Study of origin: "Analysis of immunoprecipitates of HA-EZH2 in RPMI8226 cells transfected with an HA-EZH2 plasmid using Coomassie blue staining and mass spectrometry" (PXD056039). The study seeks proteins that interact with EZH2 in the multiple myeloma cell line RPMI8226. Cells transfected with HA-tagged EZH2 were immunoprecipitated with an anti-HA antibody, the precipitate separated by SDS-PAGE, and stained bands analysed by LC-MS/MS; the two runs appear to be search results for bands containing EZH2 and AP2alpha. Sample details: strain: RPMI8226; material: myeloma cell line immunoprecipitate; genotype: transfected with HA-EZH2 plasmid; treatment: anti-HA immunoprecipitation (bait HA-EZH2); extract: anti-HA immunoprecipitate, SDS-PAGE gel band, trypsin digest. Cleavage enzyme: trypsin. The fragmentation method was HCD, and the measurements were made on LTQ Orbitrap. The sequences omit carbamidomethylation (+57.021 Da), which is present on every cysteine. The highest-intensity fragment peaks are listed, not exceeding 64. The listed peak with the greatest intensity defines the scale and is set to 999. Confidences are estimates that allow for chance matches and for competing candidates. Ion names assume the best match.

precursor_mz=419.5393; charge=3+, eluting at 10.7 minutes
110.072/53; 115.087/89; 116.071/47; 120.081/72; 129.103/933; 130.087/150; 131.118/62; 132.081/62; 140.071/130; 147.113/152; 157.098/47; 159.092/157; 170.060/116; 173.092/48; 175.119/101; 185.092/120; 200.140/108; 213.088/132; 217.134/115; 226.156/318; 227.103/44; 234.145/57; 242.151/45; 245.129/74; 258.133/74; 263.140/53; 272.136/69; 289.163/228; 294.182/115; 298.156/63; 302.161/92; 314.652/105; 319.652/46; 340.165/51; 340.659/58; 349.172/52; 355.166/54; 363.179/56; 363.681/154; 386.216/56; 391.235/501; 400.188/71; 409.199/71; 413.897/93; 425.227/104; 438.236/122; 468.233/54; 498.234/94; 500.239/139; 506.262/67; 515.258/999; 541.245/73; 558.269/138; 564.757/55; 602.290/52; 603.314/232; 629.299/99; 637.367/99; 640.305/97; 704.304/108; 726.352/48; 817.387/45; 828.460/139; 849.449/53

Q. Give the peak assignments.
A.
159.092: W immonium
175.119: y1+
258.133: y4++
272.136: y2-NH3+
289.163: y2+
298.156: b2-NH3+
319.652: b5-NH3++
498.234: y4-NH3+
515.258: y4+
541.245: b4-NH3+
558.269: b4+
602.290: y5+

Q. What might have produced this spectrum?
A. WKENPSPENR
Reliability: 99%
Probable co-eluting peptide: ETAKPKPDPFK, charge 3, m/z 419.90; its peaks: y1+ 147.113, y2+ 294.182, y3+ 391.235, y4+ 506.262, y5+ 603.314, y7+ 828.460